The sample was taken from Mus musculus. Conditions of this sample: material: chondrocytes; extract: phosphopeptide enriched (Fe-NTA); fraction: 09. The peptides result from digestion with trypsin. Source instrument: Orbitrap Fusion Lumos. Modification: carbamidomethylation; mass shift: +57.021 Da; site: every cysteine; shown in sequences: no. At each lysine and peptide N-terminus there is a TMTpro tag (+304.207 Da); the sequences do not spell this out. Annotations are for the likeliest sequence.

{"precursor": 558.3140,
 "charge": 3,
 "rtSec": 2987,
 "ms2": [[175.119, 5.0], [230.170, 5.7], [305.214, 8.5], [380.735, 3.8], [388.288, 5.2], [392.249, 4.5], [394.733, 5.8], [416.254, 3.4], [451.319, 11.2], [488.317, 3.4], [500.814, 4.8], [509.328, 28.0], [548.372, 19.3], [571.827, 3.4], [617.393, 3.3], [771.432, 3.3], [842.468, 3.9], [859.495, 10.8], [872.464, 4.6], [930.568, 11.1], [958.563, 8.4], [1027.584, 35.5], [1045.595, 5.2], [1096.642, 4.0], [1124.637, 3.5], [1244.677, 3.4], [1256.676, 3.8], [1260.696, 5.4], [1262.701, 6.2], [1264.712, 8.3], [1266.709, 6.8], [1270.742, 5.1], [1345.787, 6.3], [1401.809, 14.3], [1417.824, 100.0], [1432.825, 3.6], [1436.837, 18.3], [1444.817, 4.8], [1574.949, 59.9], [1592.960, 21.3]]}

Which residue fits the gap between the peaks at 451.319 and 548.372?
The distance between the peaks is 97.053, which fits the residue mass of proline (P), 97.053.

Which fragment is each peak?
451.319 y1 +K; 548.372 y2 +P; 394.733 b4(2+); 859.495 b5 +A; 958.563 b6 +V; 617.393 y3-H3PO4; 771.432 b4-NH3; 842.468 b5-NH3; 1027.584 b7-H3PO4; 1124.637 b8-H3PO4; 930.568 a6; 305.214 tag ion

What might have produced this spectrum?
RPTEAVS[+79.9663]PK (0.99)

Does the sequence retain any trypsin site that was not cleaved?
Count: 0.

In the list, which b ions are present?
b4, b5 and b6.

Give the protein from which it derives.
Serine and arginine-rich splicing factor 11 (Srsf11, E9Q6E5), residues 471 to 479.